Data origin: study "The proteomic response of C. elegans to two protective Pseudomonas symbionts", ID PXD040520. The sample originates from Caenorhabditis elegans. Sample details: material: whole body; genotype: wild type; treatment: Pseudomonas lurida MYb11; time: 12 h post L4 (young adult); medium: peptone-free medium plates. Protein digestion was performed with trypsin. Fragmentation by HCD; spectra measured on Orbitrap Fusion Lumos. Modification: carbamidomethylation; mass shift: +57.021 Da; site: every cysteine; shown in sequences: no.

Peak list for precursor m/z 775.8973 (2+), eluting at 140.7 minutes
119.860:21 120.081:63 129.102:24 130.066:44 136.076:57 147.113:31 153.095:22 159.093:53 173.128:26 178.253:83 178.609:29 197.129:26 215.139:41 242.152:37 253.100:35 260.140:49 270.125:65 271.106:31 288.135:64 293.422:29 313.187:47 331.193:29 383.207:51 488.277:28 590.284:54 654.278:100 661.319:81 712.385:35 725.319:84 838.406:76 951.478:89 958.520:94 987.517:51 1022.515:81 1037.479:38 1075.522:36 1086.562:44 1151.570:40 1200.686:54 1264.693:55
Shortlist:
1) WTLQALLAGSDTM(ox)K, firm, 99%
Mods: oxidation on M13
Matched intensity: 51%
Bonds covered: 7 of 13
Neutral mass: 1549.780 Da
Peak identities:
y6 654.278
y10-CH4SO 958.520
y9 951.478
y7 725.319
y10 1022.515
y7-CH4SO 661.319
y8 838.406
b2-H2O 270.125
b2 288.135
imm W 159.093
b3-H2O 383.207
a2 260.140
internal LQA 313.187
internal LAG 242.152
y1 147.113
y1-H2O 129.102